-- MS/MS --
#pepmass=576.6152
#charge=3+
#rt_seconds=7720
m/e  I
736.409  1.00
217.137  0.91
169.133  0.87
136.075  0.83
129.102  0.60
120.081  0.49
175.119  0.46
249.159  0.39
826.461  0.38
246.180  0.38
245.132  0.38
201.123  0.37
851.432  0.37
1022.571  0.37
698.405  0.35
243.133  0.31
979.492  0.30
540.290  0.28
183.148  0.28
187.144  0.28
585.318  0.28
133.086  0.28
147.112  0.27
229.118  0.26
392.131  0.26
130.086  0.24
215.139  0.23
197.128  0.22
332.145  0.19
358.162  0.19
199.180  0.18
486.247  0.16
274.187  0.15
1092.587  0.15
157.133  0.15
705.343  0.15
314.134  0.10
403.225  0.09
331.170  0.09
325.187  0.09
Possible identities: {"IMLEC(+45.99)LQDPVHEVR": "near certain, 99%"}
PTMs: methylthio (MMTS) blocking on C5
Precursor mass error: +1.9 ppm
Share of listed intensity explained: 33%
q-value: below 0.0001
Protein match: Importin subunit beta-2 (KAP104, P38217)
Neutral mass: 1726.824 Da
Order taken from the database: I1-M2, L3-C5, P9-V10
Labelled peaks: 175.119 y1; 217.137 a2; 245.132 b2; 274.187 y2; 392.131 internal LEC(+45.99); 403.225 y3; 540.290 y4; 736.409 y6; 851.432 y7; 979.492 y8; 1092.587 y9

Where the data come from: The analysed material came from Saccharomyces cerevisiae. Experimental condition: material: whole cell lysate, affinity pulldown eluate; medium: YPD; time: mid-exponential phase. The peptides come from proteins digested with trypsin. The data come from Q Exactive.